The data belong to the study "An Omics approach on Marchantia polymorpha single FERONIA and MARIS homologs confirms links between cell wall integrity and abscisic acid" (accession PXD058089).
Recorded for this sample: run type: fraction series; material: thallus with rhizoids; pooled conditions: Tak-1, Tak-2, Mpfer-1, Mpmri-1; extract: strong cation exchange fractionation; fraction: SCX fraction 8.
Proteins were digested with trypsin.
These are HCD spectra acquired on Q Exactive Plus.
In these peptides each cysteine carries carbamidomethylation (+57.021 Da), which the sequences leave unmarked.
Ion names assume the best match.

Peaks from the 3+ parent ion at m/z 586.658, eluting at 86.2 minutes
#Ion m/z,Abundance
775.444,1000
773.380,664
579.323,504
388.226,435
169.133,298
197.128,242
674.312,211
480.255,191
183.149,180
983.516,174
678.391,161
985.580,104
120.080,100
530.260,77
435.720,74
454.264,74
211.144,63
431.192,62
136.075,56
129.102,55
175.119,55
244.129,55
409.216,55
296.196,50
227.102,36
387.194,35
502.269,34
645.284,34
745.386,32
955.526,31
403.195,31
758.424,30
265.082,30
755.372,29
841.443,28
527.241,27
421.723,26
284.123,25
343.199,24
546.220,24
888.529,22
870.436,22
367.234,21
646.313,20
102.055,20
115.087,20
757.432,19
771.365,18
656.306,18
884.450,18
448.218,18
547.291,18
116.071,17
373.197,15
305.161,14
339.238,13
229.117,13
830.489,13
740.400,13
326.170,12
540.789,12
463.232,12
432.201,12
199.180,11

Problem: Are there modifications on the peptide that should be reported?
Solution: Nope.

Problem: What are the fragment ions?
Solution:
mz,ion
775.444,y7+
773.380,b7+
579.323,y5+
388.226,y7++
169.133,int VP-CO
197.128,int VP
674.312,b6+
480.255,y4+
183.149,int PI-CO
983.516,b9+
678.391,y6+
985.580,y9+
120.080,immonium F
530.260,int PEGFV
435.720,b8++
454.264,int PVVAS
211.144,int PI
431.192,int PEGF
175.119,y1+
244.129,b2+
409.216,y3+
296.196,int PVV
227.102,b2-NH3+
387.194,b7++
745.386,a7+
955.526,a9+
758.424,y7-NH3+
755.372,b7-H2O+
527.241,b5+
284.123,int PEG
888.529,y8+
870.436,b8+
367.234,int PVVA
646.313,a6+
102.055,immonium E
757.432,y7-H2O+
656.306,b6-H2O+
305.161,y2-NH3+
540.789,b10++
463.232,y4-NH3+

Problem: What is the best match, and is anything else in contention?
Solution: KDPEGFVPIPVVASFR
Confidence in the match: very high

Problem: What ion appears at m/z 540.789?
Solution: m/z 540.789 = b10++; the first 10 residues (KDPEGFVPIP), charge 2+.

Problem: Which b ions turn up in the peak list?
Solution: b2, b5, b6, b7, b8, b9 and b10.

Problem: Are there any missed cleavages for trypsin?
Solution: 1 missed, following K1.

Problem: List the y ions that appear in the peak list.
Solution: y1, y3, y4, y5, y6, y7, y8 and y9.